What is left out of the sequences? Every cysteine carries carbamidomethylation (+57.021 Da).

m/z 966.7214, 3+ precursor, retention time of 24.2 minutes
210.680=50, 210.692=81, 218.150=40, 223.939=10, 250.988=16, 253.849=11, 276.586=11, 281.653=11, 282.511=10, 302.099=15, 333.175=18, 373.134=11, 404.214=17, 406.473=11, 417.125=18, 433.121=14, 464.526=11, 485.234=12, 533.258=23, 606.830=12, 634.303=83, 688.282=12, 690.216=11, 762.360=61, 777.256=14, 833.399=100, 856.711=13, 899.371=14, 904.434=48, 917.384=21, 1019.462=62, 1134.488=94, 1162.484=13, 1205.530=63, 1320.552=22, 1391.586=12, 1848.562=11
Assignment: AASPSASESESASDDDADADDAAQTEADAK (99%)
PTMs: none
Formula: C111H172N32O59
Theoretical neutral mass: 2897.1442 Da
Precursor mass error: -0.6 ppm
Intensity explained: 72%
Bonds covered: 16 of 29
From protein: PRTRC system protein E (PHG311, Q7WX31)
Position in protein: 102-131
Protein's organism: Cupriavidus necator
Stretches of unproven order: A1-A6, S7-E10, S11-S13, A29-K30
Peaks accounted for:
210.680=50 (unknown), 210.692=81 (unknown), 218.150=40 (y(2)), 223.939=10 (unknown), 250.988=16 (unknown), 253.849=11 (unknown), 276.586=11 (unknown), 281.653=11 (unknown), 282.511=10 (unknown), 302.099=15 (int. DDA), 333.175=18 (y(3)), 373.134=11 (int. DADA), 404.214=17 (y(4)), 406.473=11 (unknown), 417.125=18 (int. DDDA), 433.121=14 (int. SDDD), 464.526=11 (unknown), 485.234=12 (b(6)), 533.258=23 (y(5)), 606.830=12 (unknown), 634.303=83 (y(6)), 688.282=12 (unknown), 690.216=11 (unknown), 762.360=61 (y(7)), 777.256=14 (unknown), 833.399=100 (y(8)), 856.711=13 (unknown), 899.371=14 (b(10)-H2O), 904.434=48 (y(9)), 917.384=21 (b(10)), 1019.462=62 (y(10)), 1134.488=94 (y(11)), 1162.484=13 (b(13)), 1205.530=63 (y(12)), 1320.552=22 (y(13)), 1391.586=12 (y(14)), 1848.562=11 (unknown)

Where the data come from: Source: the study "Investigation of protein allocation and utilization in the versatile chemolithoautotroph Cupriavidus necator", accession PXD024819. In terms of species, the sample is from Cupriavidus necator H16. Sample conditions: strain: H16 (DSM 428); genome: GCA_000009285.2; material: whole cells; setting: chemostat steady state; medium: minimal medium, ammonium limitation (fructose carbon source); dilution rate: 0.20 per hour. Proteins were subjected to digestion with trypsin. Peptides were fragmented with HCD and the spectra were recorded on Q Exactive HF.